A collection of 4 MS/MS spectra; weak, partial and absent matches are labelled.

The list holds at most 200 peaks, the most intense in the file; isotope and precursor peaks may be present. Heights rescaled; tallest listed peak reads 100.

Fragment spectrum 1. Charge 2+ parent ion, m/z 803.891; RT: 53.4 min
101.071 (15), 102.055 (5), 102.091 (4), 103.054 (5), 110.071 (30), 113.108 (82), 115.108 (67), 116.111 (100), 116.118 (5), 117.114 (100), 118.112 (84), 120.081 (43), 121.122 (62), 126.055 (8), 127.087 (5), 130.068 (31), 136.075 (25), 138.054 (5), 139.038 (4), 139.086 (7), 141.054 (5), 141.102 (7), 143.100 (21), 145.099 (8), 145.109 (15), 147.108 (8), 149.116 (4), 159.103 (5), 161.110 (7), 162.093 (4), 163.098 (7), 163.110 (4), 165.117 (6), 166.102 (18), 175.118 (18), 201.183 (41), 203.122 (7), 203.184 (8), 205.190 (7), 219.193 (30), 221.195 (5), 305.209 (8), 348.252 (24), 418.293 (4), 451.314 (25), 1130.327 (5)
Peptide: unknown

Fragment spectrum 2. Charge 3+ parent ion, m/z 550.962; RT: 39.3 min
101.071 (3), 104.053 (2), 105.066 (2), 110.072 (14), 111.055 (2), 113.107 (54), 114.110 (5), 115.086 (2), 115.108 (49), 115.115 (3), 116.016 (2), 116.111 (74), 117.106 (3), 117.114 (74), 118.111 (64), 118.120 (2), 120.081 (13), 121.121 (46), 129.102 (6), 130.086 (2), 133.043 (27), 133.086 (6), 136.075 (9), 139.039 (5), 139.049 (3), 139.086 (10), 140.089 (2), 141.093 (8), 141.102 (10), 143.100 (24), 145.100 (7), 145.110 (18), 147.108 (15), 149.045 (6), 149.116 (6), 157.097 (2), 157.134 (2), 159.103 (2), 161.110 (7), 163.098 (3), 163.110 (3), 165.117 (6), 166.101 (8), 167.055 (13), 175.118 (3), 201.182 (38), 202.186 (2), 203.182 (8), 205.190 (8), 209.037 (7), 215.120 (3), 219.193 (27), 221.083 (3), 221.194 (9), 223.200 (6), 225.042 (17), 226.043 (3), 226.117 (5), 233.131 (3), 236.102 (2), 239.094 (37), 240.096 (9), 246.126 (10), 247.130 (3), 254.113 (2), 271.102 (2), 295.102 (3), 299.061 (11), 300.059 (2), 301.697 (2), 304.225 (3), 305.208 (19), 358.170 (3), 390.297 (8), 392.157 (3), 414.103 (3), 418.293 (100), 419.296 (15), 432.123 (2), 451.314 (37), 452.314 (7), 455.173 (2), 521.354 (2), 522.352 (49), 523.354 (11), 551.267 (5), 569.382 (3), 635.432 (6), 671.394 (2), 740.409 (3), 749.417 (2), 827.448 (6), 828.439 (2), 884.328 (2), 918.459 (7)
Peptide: [iTRAQ8plex]-LPSSS[Phospho]C[Carbamidomethyl]IAK[iTRAQ8plex]
Estimated confidence: 0.25
Close rivals: [iTRAQ8plex]-LPSS[Phospho]SC[Carbamidomethyl]IAK[iTRAQ8plex] (0.25); [iTRAQ8plex]-LPS[Phospho]SSC[Carbamidomethyl]IAK[iTRAQ8plex] (0.10)
The fragments leave the site open.
Peak labels, assuming the first:
113.107	reporter
114.110	reporter
115.108	reporter
115.115	reporter
116.111	reporter
117.106	reporter
117.114	reporter
118.111	reporter
118.120	reporter
121.121	reporter
133.043	immonium C(cam)
390.297	a1
418.293	b1
419.296	b1 isotope
451.314	y1
452.314	y1 isotope
522.352	y2
523.354	y2 isotope
635.432	y3
671.394	b4-H2O
918.459	b6-H3PO4

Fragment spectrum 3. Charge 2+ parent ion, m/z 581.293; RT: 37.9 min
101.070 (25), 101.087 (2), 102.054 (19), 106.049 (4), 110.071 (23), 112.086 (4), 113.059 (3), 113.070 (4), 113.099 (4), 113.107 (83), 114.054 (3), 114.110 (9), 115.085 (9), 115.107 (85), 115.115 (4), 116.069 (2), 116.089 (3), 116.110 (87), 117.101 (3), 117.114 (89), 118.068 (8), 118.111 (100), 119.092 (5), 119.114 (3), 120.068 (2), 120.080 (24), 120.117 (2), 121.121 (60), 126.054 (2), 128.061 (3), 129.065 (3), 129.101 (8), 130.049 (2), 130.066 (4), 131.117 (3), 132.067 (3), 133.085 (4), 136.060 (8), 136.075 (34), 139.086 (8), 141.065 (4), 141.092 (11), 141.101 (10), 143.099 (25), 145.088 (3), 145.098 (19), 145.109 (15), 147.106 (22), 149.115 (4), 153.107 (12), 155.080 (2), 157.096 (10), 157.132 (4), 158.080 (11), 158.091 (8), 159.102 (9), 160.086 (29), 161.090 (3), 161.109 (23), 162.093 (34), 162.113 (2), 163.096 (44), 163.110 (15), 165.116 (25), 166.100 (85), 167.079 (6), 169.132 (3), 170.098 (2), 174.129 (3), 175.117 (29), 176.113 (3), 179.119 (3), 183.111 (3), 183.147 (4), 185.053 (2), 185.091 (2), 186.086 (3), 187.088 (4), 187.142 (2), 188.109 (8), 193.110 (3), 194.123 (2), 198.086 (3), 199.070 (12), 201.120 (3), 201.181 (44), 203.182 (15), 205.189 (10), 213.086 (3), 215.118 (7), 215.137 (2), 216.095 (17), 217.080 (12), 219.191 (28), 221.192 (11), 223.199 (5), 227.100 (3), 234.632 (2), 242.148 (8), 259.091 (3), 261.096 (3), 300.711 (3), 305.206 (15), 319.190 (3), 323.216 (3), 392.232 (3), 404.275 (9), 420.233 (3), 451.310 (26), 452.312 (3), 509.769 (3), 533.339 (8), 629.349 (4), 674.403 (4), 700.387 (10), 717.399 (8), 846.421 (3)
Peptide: none found

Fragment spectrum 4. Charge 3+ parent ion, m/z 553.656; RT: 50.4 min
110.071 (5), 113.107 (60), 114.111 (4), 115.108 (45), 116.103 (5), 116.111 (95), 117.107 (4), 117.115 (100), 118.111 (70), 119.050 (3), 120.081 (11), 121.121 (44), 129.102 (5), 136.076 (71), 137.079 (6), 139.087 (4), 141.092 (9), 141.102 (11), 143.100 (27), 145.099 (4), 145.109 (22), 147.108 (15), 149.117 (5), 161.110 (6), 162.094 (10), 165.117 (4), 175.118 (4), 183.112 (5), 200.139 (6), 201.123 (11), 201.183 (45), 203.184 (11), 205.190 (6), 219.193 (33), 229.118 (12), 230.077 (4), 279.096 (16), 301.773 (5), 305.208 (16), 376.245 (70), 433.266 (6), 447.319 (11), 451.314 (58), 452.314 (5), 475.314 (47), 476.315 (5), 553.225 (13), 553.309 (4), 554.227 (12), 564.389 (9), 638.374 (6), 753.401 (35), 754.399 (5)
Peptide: [iTRAQ8plex]-AVYDLDNIK[iTRAQ8plex]
Estimated confidence: 0.80
Peak labels:
113.107	reporter
114.111	reporter
115.108	reporter
116.103	reporter
116.111	reporter
117.107	reporter
117.115	reporter
118.111	reporter
121.121	reporter
136.076	immonium Y
137.079	immonium Y isotope
201.123	internal-DL-CO
229.118	internal-DL
230.077	internal-DN
279.096	internal-YD
305.208	intact tag
376.245	b1
447.319	a2
451.314	y1
452.314	y1 isotope
475.314	b2
476.315	b2 isotope
638.374	b3
753.401	b4
754.399	b4 isotope

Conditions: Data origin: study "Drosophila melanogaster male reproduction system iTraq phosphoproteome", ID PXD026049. Species: Drosophila melanogaster. The digest was prepared with trypsin. The instrument in this experiment was Q Exactive HF; ions were fragmented by HCD.